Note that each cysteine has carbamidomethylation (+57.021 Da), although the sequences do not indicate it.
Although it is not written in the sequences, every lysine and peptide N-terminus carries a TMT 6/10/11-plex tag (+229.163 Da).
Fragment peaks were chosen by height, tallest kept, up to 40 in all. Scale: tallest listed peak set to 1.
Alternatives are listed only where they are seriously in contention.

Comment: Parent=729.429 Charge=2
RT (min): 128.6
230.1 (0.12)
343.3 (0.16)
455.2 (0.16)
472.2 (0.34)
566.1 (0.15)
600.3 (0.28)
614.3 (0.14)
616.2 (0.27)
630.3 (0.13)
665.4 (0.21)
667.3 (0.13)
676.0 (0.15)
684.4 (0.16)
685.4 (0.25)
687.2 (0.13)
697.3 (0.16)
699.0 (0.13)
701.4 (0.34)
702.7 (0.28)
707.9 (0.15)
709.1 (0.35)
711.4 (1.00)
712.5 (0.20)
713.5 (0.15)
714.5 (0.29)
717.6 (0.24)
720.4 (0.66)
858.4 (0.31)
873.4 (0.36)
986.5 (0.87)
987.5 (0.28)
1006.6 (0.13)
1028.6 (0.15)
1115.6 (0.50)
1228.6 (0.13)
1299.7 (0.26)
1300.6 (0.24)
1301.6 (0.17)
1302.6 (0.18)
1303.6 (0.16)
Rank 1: LQESSVIPLSR
Estimated probability: 99%
Competing matches: nothing close
PTMs: only the fixed ones; Theoretical neutral mass: 1456.8452 Da; Intensity explained: 40%; Cleavages seen: 6 of 10; Protein: 8-oxo-dGDP phosphatase NUDT18 (Nudt18, Q3U2V3); Protein's organism: Mus musculus; Observed mass: 1456.843 Da
Fragment matches: b1 (343.3), y4-NH3 (455.2), y4 (472.2), b3 (600.3), y6-NH3 (667.3), y6 (684.4), p-H2O++ (720.4), y8 (858.4), b6 (873.4), b7 (986.5), y9 (987.5), y10 (1115.6)

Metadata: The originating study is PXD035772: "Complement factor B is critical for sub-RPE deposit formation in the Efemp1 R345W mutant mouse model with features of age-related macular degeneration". The sample was sourced from Mus musculus. Digestion protease: trypsin. Instrument = Orbitrap Fusion Lumos; fragmentation = CID. Fragments were measured at unit resolution, so match them within 0.5 m/z.